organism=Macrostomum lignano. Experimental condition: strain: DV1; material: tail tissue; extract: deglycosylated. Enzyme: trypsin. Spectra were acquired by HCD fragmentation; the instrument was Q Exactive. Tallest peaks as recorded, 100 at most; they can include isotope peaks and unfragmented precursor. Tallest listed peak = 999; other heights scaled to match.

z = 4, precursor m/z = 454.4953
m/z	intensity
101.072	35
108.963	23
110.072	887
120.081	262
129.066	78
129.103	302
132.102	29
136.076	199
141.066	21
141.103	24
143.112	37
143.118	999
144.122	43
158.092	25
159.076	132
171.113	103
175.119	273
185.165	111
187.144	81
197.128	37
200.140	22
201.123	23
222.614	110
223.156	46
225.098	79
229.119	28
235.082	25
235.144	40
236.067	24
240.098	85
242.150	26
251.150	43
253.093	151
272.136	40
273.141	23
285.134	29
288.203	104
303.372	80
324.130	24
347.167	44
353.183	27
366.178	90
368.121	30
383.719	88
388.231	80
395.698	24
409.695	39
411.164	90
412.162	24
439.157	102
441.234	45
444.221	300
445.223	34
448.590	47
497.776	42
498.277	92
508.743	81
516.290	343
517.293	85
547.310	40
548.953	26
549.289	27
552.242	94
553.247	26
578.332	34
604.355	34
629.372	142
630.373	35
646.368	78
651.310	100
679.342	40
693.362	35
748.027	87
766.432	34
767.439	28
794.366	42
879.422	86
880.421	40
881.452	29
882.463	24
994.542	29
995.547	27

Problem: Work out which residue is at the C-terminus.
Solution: That is arginine (R).

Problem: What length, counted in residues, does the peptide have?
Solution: Residues: 16.

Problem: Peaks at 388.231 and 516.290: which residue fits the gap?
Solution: The match is glutamine (Q): gap 128.059, residue mass 128.059.

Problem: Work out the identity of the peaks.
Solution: 175.119 is y1 +R; 388.231 is y3 +VN; 516.290 is y4 +Q; 629.372 is y5 +I; 766.432 is y6 +H; 383.719 is y6(2+); 881.452 is y7 +D; 441.234 is y7(2+); 994.542 is y8 +I; 497.776 is y8(2+); 547.310 is y9(2+) +V; 448.590 is y11(3+) +HL; 548.953 is y14(3+) +DAD; 171.113 is b2 +GL; 158.092 is y1-NH3; 272.136 is y2-NH3; 498.277 is y4-H2O; 143.118 is a2; 201.123 is LD-CO internal; 223.156 is HL-CO internal; 225.098 is DH-CO internal; 229.119 is LD internal; 242.150 is IQ internal; 251.150 is HL internal; 253.093 is DH internal; 324.130 is ADH internal; 366.178 is DHL internal; 439.157 is DADH internal; 101.072 is Q immonium; 110.072 is H immonium; 144.122 is a2 13C; 517.293 is y4 13C; 549.289 is y14(3+) 13C; 630.373 is y5 13C; 767.439 is y6 13C; 882.463 is y7 13C; 995.547 is y8 13C

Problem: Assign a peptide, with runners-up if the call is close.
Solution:
1) GLDADHLVIDHIQVNR | almost certain, 99%